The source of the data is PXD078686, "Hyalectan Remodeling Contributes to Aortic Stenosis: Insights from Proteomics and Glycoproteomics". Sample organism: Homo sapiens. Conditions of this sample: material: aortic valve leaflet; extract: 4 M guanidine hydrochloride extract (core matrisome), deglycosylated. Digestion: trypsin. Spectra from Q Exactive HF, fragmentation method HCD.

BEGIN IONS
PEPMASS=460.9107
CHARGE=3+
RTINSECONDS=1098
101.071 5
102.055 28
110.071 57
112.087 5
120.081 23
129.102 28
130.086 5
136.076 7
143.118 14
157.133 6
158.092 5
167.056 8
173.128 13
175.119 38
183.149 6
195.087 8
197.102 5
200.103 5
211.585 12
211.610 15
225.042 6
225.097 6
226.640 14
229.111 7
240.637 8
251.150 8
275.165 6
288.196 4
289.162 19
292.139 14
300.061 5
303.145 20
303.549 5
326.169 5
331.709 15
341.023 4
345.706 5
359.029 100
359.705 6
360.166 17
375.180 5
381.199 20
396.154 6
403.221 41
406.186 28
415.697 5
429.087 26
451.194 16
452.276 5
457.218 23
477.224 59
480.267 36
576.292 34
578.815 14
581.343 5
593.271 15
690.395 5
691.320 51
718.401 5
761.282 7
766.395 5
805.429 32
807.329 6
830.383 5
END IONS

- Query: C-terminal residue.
  It is arginine (R).

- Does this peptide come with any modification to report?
  Yes, it bears carbamidomethylation on C10.

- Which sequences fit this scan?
  1) SHRVPLDVAC(cam)AR 99%

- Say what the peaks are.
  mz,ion
477.224,y4
110.071,immonium H
691.320,y6
403.221,b7++
175.119,y1
480.267,b4
576.292,y5
805.429,b7
406.186,y3
381.199,b3
289.162,b5++
578.815,y10++
240.637,b4++
225.097,b2
345.706,b6++
197.102,a2
326.169,internal PLD
112.087,immonium R-NH3
158.092,y1-NH3

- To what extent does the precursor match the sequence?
  The m/z calculates to 460.9103, so the error is +0.8 ppm.

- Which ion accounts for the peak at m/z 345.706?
  The peak at m/z 345.706 belongs to b6++, i.e. the first 6 residues (SHRVPL), charge 2+.

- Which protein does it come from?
  Plectin (PLEC, Q15149), residues 3286 to 3297.

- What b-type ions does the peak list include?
  b2, b3, b4, b5, b6 and b7.